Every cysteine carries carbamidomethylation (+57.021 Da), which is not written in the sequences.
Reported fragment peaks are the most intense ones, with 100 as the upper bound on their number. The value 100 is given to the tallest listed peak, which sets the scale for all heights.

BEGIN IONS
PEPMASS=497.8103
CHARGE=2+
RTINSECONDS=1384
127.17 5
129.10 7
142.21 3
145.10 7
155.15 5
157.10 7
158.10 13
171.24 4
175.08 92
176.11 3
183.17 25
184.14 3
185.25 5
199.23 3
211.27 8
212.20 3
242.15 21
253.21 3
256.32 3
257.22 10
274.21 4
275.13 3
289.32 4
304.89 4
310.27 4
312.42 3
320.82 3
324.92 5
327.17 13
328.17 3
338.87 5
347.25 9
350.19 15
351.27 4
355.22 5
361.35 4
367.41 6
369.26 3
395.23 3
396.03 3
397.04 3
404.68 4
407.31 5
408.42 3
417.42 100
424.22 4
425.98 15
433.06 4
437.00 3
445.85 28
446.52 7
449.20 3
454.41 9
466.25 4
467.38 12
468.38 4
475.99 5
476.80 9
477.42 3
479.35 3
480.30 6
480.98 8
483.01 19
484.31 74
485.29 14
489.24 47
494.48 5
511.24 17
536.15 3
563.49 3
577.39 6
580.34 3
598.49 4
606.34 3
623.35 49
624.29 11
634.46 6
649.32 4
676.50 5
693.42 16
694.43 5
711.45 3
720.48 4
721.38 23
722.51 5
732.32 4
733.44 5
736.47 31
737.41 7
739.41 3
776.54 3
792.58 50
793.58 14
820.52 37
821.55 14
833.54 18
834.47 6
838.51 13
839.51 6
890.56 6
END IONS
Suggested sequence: QILKHLSR
Confidence in the match: 50%
Lower-ranked matches: PGLPRLSVR 10%; QLLSKHLR 5%
Marked peaks (top candidate):
* 157.10 = y1-H2O
* 158.10 = y1-NH3
* 175.08 = y1
* 242.15 = b2
* 327.17 = a3
* 355.22 = b3
* 466.25 = b4-NH3
* 489.24 = p-H2O++
* 733.44 = b6
* 736.47 = y6-NH3
* 737.41 = y6-NH3 iso1
* 820.52 = b7
* 821.55 = b7 iso1

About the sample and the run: The sample originates from Homo sapiens. Sample conditions: run type: fraction series; strain: HCCLM3; material: cultured cells; health: hepatocellular carcinoma; medium: DMEM with 10% fetal bovine serum; extract: whole-cell lysate tryptic peptides, high-pH reversed-phase fractionated; fraction: 5. Digest: trypsin. Peptides were fragmented with HCD and the spectra were recorded on Q Exactive HF. Low-resolution MS/MS; allow 0.5 m/z on fragment masses.